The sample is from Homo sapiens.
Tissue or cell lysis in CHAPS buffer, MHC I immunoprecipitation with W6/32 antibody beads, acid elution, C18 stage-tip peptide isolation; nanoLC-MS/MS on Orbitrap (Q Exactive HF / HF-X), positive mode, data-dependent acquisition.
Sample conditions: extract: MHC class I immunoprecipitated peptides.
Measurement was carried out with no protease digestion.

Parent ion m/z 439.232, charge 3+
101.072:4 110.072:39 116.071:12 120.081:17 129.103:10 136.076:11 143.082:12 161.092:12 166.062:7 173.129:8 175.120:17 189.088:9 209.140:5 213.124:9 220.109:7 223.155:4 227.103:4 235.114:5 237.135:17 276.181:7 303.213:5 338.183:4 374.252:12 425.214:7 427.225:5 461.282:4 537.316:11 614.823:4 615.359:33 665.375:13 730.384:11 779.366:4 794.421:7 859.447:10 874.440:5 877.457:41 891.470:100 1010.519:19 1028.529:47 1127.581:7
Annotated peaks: 175.120 y1 +R, 303.213 y2 +K, 374.252 y3 +A, 537.316 y4 +Y, 665.375 y5 +Q, 794.421 y6 +E, 891.470 y7 +P, 1028.529 y8 +H, 614.823 y10 2+ +TV, 189.088 b2 +ST, 425.214 b4 +VH, 779.366 b7 +PEQ, 874.440 y7-NH3, 1010.519 y8-H2O, 161.092 a2, 209.140 internal VH-CO, 227.103 internal PE, 237.135 internal VH, 338.183 internal TVH, 101.072 immonium Q, 110.072 immonium H, 136.076 immonium Y
Best match: STVHPEQYAKR (almost certain, 99%)
Mods: none
Chemical formula: C57H90N18O18
Theoretical neutral mass: 1314.6680 Da
Explained intensity: 63%
Bonds covered: 10 of 10
Precursor neutral mass: 1314.674 Da
Stretches of unproven order: none